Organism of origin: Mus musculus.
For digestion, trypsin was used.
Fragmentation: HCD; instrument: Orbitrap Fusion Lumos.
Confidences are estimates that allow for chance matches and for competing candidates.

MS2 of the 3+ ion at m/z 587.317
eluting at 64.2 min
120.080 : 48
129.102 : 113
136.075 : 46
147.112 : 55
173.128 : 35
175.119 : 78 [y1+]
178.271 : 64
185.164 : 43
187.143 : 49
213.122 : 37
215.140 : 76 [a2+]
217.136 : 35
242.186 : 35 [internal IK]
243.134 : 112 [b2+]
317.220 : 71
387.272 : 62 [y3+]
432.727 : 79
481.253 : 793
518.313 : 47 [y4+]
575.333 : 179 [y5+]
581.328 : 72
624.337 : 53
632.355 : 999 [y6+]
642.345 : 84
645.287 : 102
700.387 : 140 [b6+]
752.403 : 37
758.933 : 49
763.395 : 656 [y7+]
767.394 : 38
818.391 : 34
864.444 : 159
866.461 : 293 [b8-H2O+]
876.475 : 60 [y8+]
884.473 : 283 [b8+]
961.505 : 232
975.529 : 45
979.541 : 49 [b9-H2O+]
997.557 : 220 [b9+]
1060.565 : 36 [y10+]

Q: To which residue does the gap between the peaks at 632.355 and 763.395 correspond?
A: Observed 131.040, residue mass 131.040, matched to methionine (M).

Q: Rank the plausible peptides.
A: LEIKTDPSIMGGMIVR
Match confidence: 99%
Other candidates: -

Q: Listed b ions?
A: b2, b6, b8 and b9.

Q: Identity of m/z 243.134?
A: The ion at m/z 243.134 is b2+, corresponding to the first 2 residues (LE), charge 1+.

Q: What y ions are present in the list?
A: y1, y3, y4, y5, y6, y7, y8 and y10.

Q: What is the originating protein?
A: ATP synthase peripheral stalk subunit OSCP, mitochondrial (Atp5po, Q9DB20), residues 173 to 188.